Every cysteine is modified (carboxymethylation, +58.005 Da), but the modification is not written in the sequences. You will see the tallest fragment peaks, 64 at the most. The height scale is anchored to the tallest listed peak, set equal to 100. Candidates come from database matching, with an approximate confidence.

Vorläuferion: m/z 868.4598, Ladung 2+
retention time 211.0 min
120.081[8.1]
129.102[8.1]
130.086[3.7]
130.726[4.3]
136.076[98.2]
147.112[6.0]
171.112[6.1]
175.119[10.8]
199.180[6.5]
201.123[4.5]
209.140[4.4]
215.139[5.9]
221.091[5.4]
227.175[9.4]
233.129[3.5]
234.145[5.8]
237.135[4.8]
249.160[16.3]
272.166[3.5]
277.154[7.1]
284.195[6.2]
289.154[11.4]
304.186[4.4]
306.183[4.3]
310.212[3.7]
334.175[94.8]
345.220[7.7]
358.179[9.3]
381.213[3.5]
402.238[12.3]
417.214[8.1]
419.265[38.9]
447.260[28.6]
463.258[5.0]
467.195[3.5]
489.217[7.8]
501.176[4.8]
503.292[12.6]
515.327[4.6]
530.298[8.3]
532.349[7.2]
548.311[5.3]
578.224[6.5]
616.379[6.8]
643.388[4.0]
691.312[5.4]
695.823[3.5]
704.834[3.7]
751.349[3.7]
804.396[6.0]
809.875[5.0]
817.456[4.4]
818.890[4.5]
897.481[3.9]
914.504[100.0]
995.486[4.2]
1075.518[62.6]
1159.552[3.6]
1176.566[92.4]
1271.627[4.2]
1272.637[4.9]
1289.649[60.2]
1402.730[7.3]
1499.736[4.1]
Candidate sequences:
1) LGYILTCPSNLGTGLR (secure, 98%)
Mods: only the fixed ones
Mass error: +4.4 ppm
Explained intensity: 77%
Cleavages seen: 11 of 15
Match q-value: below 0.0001
Marked peaks: 914.504 = y9 | 136.076 = Imm-Y | 334.175 = b3 | 1176.566 = y11 | 1075.518 = y10 | 1289.649 = y12 | 419.265 = a4 | 447.260 = b4 | 249.160 = YI-28 internal | 503.292 = y5 | 175.119 = y1 | 227.175 = IL internal | 345.220 = y3 | 1402.730 = y13 | 277.154 = YI internal | 616.379 = y6 | 199.180 = IL-28 internal | 171.112 = b2 | 804.396 = b7-18 | 215.139 = LT internal | 221.091 = GY internal | 1272.637 = b12-18 | 817.456 = y8 | 306.183 = a3 | 897.481 = y9-17

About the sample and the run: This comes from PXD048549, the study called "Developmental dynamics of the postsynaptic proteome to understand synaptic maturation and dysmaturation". Species listed for the study: Callithrix jacchus and Mus musculus. Recorded for this sample: health: normal; time: adult; extract: postsynaptic density fraction. The enzyme used for digestion was trypsin. Run on Q Exactive HF-X, fragmented with HCD.